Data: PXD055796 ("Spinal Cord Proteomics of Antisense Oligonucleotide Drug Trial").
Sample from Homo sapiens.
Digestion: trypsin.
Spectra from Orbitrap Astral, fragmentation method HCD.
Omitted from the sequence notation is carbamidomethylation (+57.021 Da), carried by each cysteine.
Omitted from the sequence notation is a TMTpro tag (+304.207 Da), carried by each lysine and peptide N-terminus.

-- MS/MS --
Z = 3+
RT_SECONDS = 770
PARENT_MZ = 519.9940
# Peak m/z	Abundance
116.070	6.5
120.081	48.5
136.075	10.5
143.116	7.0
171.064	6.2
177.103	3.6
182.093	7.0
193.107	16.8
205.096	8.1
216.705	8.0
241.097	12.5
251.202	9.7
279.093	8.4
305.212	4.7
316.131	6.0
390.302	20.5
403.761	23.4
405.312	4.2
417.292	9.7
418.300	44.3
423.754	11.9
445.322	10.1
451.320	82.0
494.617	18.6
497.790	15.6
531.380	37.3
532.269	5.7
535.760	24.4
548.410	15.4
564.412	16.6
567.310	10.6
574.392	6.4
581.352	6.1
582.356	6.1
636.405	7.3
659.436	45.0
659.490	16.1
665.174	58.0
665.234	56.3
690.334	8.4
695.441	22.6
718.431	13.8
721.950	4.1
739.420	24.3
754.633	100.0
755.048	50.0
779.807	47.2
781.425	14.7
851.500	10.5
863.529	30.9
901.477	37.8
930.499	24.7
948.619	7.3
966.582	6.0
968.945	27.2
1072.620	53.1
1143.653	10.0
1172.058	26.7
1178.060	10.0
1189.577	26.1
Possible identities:
1. LIQFGLMK, probability 99%
Modified residues: only the fixed ones | Formula: C61[13C]14H126N12[15N]4O16S | Monoisotopic mass: 1556.9610 Da | Precursor error: -0.5 ppm | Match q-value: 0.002 | Source protein: GATOR1 complex protein NPRL2 (NPRL2, Q8WTW4) | Position in protein: 313-320 | Taxon: Homo sapiens | Precursor neutral mass: 1556.960 Da | Residues whose order the peaks leave open: F4-G5
Peak annotations: 120.081 [imm(F)] | 305.212 [intact tag] | 390.302 [a(1)] | 418.300 [b(1)] | 451.320 [y(1)] | 531.380 [b(2)] | 582.356 [y(2)] | 659.436 [b(3)] | 695.441 [y(3)] | 863.529 [b(5)]